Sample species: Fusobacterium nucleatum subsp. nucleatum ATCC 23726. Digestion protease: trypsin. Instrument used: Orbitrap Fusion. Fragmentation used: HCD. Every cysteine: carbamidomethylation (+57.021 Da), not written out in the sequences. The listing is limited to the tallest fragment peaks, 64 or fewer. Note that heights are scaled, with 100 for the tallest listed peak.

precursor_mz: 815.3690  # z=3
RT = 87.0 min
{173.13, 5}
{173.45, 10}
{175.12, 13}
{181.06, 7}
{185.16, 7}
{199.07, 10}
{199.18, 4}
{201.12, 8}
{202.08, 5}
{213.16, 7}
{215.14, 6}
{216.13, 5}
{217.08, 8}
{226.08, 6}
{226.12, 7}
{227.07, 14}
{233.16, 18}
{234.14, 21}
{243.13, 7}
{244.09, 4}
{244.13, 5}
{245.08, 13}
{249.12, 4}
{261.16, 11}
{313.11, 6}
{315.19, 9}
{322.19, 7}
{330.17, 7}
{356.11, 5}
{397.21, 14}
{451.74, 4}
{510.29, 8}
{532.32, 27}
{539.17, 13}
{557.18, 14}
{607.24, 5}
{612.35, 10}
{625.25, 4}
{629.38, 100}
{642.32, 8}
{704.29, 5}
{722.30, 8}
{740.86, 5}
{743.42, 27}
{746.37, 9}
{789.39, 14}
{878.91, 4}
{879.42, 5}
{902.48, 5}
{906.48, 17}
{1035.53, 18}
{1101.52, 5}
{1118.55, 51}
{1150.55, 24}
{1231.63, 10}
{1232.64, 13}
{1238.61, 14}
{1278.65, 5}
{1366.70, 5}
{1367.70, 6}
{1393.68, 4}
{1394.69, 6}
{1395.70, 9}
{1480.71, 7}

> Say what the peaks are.
175.12 y1, 322.19 y2, 532.32 y4, 629.38 y5, 315.19 y5 2+, 743.42 y6, 906.48 y7, 1035.53 y8, 1150.55 y9, 1278.65 y10, 1393.68 y11, 1480.71 y12, 740.86 y12 2+, 878.91 y14 2+, 245.08 b2, 612.35 y5-NH3, 227.07 b2-H2O, 356.11 b3-H2O, 557.18 b5-H2O, 217.08 a2, 173.13 int SI-CO, 201.12 int SI, 202.08 int NS, 215.14 int IE-CO, 216.13 int DK-CO, 226.08 int EN-H2O, 233.16 int IF-CO, 243.13 int IE, 244.09 int EN, 244.13 int DK, 261.16 int IF, 330.17 int SIE, 879.42 y14 2+ 13C, 1394.69 y11 13C, 1395.70 y11 13C2

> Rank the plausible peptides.
- EDENSIEFSDKDEYNPPIFR [confident, 99%]
Looks chimeric with: RQVEEFLTDIYSK, charge 2, m/z 814.42; its peaks: 234.14 y2, 397.21 y3, 510.29 y4, 642.32 b5, 789.39 b6, 902.48 b7, 1118.55 b9, 1231.63 b10